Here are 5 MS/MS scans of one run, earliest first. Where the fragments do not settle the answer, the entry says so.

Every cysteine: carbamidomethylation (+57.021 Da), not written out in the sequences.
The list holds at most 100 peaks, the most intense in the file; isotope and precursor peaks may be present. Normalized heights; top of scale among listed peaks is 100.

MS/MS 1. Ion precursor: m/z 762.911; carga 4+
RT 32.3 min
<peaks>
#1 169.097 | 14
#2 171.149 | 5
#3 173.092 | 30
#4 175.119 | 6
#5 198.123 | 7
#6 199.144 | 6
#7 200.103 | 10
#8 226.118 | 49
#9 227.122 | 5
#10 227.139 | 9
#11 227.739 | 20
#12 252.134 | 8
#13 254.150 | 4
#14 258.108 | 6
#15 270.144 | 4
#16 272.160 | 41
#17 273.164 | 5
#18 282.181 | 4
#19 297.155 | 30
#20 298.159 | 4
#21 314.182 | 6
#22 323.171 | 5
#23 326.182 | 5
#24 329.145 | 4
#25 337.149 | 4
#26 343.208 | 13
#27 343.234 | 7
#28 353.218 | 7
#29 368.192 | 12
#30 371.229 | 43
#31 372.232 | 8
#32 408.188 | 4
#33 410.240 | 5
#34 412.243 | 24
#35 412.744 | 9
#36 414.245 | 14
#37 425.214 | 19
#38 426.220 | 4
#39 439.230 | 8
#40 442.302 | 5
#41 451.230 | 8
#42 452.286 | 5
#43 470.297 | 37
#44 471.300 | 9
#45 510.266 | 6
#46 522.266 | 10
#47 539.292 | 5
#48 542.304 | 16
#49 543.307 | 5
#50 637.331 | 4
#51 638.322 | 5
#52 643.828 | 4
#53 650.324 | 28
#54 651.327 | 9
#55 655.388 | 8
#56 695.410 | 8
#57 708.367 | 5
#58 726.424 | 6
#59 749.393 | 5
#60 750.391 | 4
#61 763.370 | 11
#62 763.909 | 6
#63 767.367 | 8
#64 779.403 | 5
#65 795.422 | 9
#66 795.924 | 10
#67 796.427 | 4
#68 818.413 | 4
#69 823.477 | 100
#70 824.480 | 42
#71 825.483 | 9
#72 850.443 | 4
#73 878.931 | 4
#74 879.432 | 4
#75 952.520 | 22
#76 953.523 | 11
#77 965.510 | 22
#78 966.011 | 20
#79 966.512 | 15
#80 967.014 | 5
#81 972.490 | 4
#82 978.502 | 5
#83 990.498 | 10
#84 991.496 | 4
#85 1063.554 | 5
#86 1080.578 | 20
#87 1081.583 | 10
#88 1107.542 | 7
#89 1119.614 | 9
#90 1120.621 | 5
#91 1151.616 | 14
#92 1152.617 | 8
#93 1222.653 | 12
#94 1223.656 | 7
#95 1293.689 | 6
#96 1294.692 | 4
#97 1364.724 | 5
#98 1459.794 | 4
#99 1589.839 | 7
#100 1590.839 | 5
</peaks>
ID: TAVVVPQPQAQPATAPQAAAAQEPAIQAPAR - 0.99
Molecular formula: C133H218N40O42 | Share of listed intensity explained: 87% | Backbone bonds with an ion: 20 of 30
Labelled peaks: y(1) +R 175.119, y(3) +PA 343.208, y(4) +A 414.245, y(5) +Q 542.304, y(6) +I 655.388, y(7) +A 726.424, y(8) +P 823.477, y(8)²⁺ 412.243, y(9) +E 952.520, y(10) +Q 1080.578, y(11) +A 1151.616, y(12) +A 1222.653, y(13) +A 1293.689, y(14) +A 1364.724, y(16) +PQ 1589.839, y(16)²⁺ 795.422, y(20)²⁺ 965.510, b(2) +TA 173.092, b(3) +V 272.160, b(4) +V 371.229, b(5) +V 470.297, b(7) +PQ 695.410, b(11) 1119.614, b(15) 1459.794, y(3)-NH3 326.182, y(10)-NH3 1063.554, b(3)-H2O 254.150, b(4)-H2O 353.218, b(5)-H2O 452.286, a(4) 343.234, a(5) 442.302, PA internal 169.097, VV-CO internal 171.149, PQ-CO internal 198.123, VV internal 199.144, QA internal 200.103, PQ internal 226.118, PAT-H2O internal 252.134, QE internal 258.108, PAT internal 270.144, PAI internal 282.181, PQA internal 297.155, PQP internal 323.171, AQE internal 329.145, AQPA internal 368.192, PAIQ internal 410.240, QPQA internal 425.214, PQAAA internal 439.230, PQPQ internal 451.230, PQAAAA internal 510.266, PQPQA internal 522.266, PQPQAQ internal 650.324, PQ internal isotope 227.122, b(3) isotope 273.164, PQA internal isotope 298.159, b(4) isotope 372.232, y(8)²⁺ isotope 412.744, QPQA internal isotope 426.220, b(5) isotope 471.300, y(5) isotope 543.307, PQPQAQ internal isotope 651.327, y(16)²⁺ isotope 795.924, y(16)²⁺ 2nd isotope 796.427, y(8) isotope 824.480, y(8) 2nd isotope 825.483, y(9) isotope 953.523, y(20)²⁺ isotope 966.011, y(20)²⁺ 2nd isotope 966.512, y(20)²⁺ 3rd isotope 967.014, y(10) isotope 1081.583, b(11) isotope 1120.621, y(11) isotope 1152.617, y(12) isotope 1223.656, y(13) isotope 1294.692, y(16) isotope 1590.839

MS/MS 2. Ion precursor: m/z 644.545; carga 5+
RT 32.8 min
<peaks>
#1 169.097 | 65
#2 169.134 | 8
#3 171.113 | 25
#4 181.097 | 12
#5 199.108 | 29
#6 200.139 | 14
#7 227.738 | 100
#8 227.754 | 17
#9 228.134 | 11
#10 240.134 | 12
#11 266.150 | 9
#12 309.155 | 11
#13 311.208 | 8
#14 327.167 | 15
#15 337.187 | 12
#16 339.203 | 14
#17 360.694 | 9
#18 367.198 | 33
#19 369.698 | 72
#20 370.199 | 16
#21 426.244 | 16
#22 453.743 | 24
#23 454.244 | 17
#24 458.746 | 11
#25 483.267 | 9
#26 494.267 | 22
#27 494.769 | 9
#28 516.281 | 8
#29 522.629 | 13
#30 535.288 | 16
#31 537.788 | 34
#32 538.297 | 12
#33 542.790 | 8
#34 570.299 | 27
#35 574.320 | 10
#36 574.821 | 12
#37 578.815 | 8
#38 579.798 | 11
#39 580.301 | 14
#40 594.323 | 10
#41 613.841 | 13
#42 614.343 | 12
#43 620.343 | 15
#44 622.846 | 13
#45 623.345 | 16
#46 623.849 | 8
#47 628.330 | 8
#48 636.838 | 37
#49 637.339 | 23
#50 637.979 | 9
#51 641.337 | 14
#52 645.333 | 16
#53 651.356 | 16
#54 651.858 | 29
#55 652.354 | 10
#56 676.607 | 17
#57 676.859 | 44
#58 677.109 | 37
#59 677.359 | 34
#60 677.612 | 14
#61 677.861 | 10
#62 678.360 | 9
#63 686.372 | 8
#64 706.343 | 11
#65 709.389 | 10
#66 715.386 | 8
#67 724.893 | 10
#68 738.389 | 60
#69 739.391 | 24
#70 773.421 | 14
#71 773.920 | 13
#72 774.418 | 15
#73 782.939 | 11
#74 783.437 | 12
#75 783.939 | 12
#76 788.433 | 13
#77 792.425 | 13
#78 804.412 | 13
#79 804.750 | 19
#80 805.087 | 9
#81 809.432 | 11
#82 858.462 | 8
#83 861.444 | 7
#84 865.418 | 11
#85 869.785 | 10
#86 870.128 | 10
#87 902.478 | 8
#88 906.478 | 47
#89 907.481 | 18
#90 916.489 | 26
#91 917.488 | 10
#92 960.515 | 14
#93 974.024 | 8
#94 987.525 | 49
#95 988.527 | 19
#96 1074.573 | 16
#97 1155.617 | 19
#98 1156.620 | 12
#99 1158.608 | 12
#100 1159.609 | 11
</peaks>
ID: APLPPSGPAQAPAPTPAPTQVPTPAPAPASGPGPR - 0.90
Molecular formula: C145H228N40O43 | Share of listed intensity explained: 48% | Backbone bonds with an ion: 16 of 34
Labelled peaks: y(4) 426.244, y(5) +G 483.267, y(6) +S 570.299, y(7) +A 641.337, y(8) +P 738.389, y(8)²⁺ 369.698, y(9) +A 809.432, y(10) +P 906.478, y(10)²⁺ 453.743, y(12) +PA 1074.573, y(12)²⁺ 537.788, y(14)²⁺ +PT 636.838, y(15)²⁺ +V 686.372, b(2) +AP 169.097, b(7) 620.343, b(9) +PA 788.433, b(10) +Q 916.489, b(11) +A 987.525, b(13) +PA 1155.617, y(8)-H2O²⁺ 360.694, y(13)-NH3²⁺ 579.798, y(14)-NH3²⁺ 628.330, APA internal 240.134, PAP internal 266.150, GPGP internal 309.155, PTQ internal 327.167, APAP internal 337.187, PAPT internal 367.198, PAPTPA internal 535.288, PAPTQV internal 594.323, y(8)²⁺ isotope 370.199, y(10)²⁺ isotope 454.244, y(13)-NH3²⁺ isotope 580.301, y(14)²⁺ isotope 637.339, y(8) isotope 739.391, y(10) isotope 907.481, b(10) isotope 917.488, b(11) isotope 988.527, b(13) isotope 1156.620

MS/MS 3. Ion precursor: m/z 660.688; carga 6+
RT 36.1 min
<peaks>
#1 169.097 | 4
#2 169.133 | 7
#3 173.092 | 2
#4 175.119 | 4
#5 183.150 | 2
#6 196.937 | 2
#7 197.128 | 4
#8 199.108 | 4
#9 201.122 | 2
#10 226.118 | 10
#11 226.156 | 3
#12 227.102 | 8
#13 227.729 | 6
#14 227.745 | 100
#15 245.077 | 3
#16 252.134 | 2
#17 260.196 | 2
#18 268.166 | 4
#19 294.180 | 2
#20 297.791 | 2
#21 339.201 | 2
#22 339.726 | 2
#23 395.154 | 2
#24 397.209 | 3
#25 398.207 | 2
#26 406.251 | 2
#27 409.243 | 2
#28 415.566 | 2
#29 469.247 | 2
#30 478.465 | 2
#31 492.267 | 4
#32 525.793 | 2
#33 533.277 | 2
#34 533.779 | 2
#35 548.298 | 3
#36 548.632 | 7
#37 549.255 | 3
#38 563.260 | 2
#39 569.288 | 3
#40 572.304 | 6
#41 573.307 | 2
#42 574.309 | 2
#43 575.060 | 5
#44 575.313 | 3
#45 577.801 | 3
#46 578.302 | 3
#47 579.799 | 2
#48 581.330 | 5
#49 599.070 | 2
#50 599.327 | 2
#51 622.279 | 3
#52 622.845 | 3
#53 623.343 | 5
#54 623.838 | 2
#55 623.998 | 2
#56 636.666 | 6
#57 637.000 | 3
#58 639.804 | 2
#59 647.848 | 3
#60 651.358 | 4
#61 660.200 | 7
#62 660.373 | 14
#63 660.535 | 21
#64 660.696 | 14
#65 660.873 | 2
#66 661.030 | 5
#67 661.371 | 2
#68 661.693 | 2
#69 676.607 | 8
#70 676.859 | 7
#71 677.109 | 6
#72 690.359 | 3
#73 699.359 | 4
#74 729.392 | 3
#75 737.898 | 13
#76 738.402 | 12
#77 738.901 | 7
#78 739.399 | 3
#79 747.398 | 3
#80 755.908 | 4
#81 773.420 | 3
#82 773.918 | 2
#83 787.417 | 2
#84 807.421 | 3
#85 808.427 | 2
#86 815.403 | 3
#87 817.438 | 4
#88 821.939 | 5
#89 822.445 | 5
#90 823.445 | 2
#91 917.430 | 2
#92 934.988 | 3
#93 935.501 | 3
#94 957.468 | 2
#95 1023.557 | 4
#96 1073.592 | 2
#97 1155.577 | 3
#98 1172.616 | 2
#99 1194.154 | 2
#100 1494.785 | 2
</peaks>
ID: QPTLHGPTPATAPQLPVAEALPEPAPPKEPSGPLPEQAK - 0.90
Molecular formula: C179H284N46O55 | Share of listed intensity explained: 27% | Backbone bonds with an ion: 10 of 38
Labelled peaks: y(5) 572.304, y(10) 1023.557, y(14)²⁺ 737.898, y(14)³⁺ 492.267, y(15)²⁺ +A 773.420, y(16)²⁺ +P 821.939, y(16)³⁺ 548.298, y(18)²⁺ +PE 934.988, b(2) +QP 226.118, b(12) 1172.616, b(14)²⁺ +PQ 699.359, b(15)²⁺ +L 755.908, y(2)-NH3 201.122, y(8)-NH3 822.445, y(14)-NH3²⁺ 729.392, b(8)-NH3 815.403, b(12)-NH3 1155.577, b(12)-H2O²⁺ 577.801, b(14)-H2O²⁺ 690.359, b(15)-NH3²⁺ 747.398, PVA internal 268.166, PQL internal 339.201, PVAE internal 397.209, PVAEAL internal 581.330, y(5) isotope 573.307, b(12)-H2O²⁺ isotope 578.302, y(14)²⁺ isotope 738.402, y(14)²⁺ 2nd isotope 738.901, y(14)²⁺ 3rd isotope 739.399, y(15)²⁺ isotope 773.918, y(8)-NH3 isotope 823.445

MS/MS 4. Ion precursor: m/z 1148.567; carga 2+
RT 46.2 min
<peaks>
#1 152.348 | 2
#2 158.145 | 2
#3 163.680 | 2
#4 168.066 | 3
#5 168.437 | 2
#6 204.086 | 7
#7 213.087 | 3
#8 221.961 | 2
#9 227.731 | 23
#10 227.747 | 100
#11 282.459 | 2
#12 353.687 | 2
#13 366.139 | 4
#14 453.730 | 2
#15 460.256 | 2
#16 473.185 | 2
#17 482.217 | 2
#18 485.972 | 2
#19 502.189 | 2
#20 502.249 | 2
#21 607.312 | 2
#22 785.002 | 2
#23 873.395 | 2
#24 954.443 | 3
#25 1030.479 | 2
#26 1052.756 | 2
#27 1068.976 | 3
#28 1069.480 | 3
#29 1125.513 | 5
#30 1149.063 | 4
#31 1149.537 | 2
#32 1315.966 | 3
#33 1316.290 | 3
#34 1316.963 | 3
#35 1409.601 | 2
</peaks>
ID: DPVQQPHEVGTPGHSNERRR - 0.40
Labelled peaks: b(2) +DP 213.087, b(9) 1030.479

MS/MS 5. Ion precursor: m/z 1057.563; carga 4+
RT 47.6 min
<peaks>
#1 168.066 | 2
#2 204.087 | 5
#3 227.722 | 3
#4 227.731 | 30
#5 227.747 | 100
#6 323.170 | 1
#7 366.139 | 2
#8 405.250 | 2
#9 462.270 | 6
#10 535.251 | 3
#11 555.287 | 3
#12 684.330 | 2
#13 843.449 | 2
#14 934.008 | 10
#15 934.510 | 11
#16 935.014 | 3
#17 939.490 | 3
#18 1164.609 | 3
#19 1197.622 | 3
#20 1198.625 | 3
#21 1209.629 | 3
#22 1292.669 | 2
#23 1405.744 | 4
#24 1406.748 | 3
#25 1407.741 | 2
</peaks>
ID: QQTQQLQTLQPQPPQPDPPPIPPGPIPVPMALLEPEPGR - 0.60
Labelled peaks: y(5) 555.287, y(6) +E 684.330, y(11) 1209.629, y(13) +PV 1405.744, y(18)²⁺ 934.008, b(10) 1197.622, y(18)²⁺ isotope 934.510, y(18)²⁺ 2nd isotope 935.014, b(10) isotope 1198.625, y(13) isotope 1406.748, y(13) 2nd isotope 1407.741

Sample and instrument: The enzyme used for digestion was trypsin. Ions fragmented via HCD.